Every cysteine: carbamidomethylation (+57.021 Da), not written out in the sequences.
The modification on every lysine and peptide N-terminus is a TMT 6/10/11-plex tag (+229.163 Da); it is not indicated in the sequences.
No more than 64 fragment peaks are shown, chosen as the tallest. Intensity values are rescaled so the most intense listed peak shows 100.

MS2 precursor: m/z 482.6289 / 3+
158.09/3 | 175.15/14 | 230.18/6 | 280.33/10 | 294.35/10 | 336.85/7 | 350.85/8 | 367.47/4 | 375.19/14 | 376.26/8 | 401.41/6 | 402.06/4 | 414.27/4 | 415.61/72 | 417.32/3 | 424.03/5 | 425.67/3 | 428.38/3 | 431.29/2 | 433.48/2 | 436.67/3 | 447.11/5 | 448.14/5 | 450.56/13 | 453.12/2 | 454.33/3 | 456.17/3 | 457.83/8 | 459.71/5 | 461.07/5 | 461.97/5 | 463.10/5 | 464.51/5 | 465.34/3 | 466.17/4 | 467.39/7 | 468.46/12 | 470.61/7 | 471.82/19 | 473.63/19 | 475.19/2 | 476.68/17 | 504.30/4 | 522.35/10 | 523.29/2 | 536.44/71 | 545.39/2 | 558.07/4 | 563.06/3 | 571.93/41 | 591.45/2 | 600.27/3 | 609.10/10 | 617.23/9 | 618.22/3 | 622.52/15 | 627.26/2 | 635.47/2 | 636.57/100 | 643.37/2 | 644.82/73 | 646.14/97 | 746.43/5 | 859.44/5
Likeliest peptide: KIEIEAER
Confidence: high, 99%
Elemental formula: C58[13C]8H114N14[15N]2O19
Matched intensity: 47%
Bond coverage: 7 of 7
From protein: Chromodomain-helicase-DNA-binding protein 7 (CHD7, Q9P2D1)
Species: Homo sapiens
Neutral mass: 1444.865 Da
Order not fixed by the main ion series: none
Fragment annotation: 175.15 (y1+), 375.19 (y3+), 504.30 (y4+), 617.23 (y5+), 746.43 (y6+), 859.44 (y7+), 294.35 (b1++), 415.61 (b3++), 471.82 (b4++), 536.44 (b5++), 571.93 (b6++), 636.57 (b7++), 476.68 (parent-H2O+++), 618.22 (y5+ iso1)

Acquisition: The sample material stems from Homo sapiens. Sample details: run type: fraction series; material: hiPSC-derived pancreatic endocrine cells and adult pancreatic islets (mixed in TMT pool); extract: basic pH reversed-phase peptide fraction. Proteins were proteolysed with trypsin. Acquired on Orbitrap Fusion with CID. Low-resolution MS/MS; allow 0.5 m/z on fragment masses.